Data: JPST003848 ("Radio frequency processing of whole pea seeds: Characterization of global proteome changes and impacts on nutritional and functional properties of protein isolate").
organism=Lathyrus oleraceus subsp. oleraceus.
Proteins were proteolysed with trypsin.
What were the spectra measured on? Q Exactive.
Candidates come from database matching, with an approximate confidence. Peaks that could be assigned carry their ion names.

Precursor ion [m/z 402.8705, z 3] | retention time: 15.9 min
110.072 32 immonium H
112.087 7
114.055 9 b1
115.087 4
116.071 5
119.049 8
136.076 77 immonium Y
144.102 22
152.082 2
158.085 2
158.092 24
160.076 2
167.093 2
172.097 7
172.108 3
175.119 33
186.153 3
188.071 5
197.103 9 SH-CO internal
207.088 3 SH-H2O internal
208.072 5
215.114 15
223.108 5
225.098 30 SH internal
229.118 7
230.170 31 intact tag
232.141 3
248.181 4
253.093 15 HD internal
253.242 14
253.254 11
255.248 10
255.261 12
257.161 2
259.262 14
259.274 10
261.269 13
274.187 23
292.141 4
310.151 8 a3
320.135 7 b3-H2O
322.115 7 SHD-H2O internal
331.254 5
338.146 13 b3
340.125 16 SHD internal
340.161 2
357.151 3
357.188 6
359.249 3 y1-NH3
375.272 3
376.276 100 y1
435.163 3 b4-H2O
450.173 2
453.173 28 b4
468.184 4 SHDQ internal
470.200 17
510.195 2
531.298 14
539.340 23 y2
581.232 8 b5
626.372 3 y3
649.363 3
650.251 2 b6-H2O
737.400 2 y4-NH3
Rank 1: (ac)-ASHDQSYK(tmt) (prob. 99%)
Elemental formula: C49[13C]4H80N13[15N]O18
Error: +1.4 ppm
Share of listed intensity explained: 56%
Bonds covered: 6 of 7
Measured neutral mass: 1205.590 Da
Order taken from the database: S2-H3